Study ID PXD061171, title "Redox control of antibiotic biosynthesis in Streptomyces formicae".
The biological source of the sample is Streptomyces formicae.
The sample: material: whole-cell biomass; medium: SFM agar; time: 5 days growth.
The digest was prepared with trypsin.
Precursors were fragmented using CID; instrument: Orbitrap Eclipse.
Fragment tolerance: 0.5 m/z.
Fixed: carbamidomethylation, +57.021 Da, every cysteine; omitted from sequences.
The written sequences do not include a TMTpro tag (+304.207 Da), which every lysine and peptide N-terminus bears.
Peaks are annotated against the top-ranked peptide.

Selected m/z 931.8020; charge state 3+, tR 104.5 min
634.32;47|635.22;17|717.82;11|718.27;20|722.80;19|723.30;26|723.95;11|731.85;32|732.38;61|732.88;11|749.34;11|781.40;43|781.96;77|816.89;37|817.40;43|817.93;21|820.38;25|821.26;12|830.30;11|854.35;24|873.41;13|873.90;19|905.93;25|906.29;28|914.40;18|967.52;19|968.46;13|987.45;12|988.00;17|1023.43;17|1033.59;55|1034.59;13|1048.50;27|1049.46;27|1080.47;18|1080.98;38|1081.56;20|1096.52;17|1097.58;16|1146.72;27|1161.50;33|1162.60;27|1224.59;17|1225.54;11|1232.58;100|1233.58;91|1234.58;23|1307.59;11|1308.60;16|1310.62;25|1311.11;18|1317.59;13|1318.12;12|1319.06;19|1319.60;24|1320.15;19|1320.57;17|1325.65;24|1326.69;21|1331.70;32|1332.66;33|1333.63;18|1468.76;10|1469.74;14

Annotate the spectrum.
634.32  y5
749.34  y6 +D
820.38  y7 +A
1048.50  y9 +DL
1161.50  y10 +L
1232.58  y11 +A
1331.70  y12 +V
1468.76  y13 +H
914.40  y16 2+ +EQT
854.35  b4
967.52  b5 +L
1096.52  b6 +E
1224.59  b7 +Q
1325.65  b8 +T
731.85  b9 2+ +H
781.40  b10 2+ +V
817.40  b11 2+ +A
873.41  b12 2+ +L
988.00  b14 2+ +DL
1080.98  b16 2+ +AD
1310.62  b20 2+
723.30  b3-H2O
1308.60  b8-NH3
635.22  y5 iso1
821.26  y7 iso1
968.46  b5 iso1
1162.60  y10 iso1
1225.54  b7 iso1
1233.58  y11 iso1
1326.69  b8 iso1
1332.66  y12 iso1

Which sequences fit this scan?
FECLLEQTHVALDLADACLDR
Probability: 0.99

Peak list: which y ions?
y5, y6, y7, y9, y10, y11, y12, y13 and y16.